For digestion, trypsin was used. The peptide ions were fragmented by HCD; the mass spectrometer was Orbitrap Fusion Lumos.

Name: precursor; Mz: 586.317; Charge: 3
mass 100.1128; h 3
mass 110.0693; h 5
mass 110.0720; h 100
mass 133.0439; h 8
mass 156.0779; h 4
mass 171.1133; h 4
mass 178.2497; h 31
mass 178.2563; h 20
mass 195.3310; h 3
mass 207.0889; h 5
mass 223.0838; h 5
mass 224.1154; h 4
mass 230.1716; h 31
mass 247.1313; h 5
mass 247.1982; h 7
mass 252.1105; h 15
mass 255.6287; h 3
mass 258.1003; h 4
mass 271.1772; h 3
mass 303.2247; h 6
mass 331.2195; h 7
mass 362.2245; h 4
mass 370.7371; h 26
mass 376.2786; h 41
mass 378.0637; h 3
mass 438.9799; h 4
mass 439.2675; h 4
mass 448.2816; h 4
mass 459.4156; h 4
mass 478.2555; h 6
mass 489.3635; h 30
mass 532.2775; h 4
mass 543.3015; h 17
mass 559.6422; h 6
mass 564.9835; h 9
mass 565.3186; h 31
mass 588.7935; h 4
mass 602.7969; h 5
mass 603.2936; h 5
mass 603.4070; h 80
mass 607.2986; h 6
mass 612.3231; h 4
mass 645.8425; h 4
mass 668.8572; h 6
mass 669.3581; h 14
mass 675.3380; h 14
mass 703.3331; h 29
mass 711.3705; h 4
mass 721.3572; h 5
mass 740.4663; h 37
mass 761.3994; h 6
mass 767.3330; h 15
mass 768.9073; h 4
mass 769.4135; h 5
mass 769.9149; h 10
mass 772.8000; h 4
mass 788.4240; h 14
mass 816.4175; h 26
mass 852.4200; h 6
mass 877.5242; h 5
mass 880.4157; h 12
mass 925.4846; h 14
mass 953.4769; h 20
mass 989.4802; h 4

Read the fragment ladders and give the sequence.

The precursor's neutral mass is 1755.929 Da, given m/z 586.317 and charge 3+.

The y series goes from the C-terminus, and its starting value is water plus a proton (19.018):
y1 376.2786: +357.2608 = K(+229.16)
y2 489.3635: +113.0849 = L/I
y3 603.4070: +114.0435 = N
y4 740.4663: +137.0593 = H
y5 877.5242: +137.0579 = H
Mass difference, last y ion to MH+: 879.41 = an unread stretch

From a start of one proton (1.007), the b ions read from the N-terminal end:
b1 331.2195: +330.2122 = T with the terminal +229.16
b2 478.2555: +147.0360 = M(+15.99)
b3 607.2986: +129.0431 = E
b4 767.3330: +160.0344 = C(+57.02)
b5 880.4157: +113.0827 = L/I

The spectrum matches (+229.16)-TM(+15.99)EC(+57.02)LHHNLK(+229.16), whose calculated mass is 1755.917 Da. The ladders do not distinguish L from I.

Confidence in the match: high
Peaks accounted for: 376.2786 -> y1, 489.3635 -> y2, 603.4070 -> y3, 740.4663 -> y4, 370.7371 -> y4++, 877.5242 -> y5, 439.2675 -> y5++, 331.2195 -> b1, 478.2555 -> b2, 607.2986 -> b3, 767.3330 -> b4, 880.4157 -> b5, 362.2245 -> y4-NH3++, 543.3015 -> b3-CH4SO, 703.3331 -> b4-CH4SO, 816.4175 -> b5-CH4SO, 953.4769 -> b6-CH4SO, 303.2247 -> a1, 852.4200 -> a5, 564.9835 -> parent-CH4SO+++, 224.1154 -> int. HN-CO, 252.1105 -> int. HN, 110.0720 -> imm H, 133.0439 -> imm C(cam), 230.1716 -> tag ion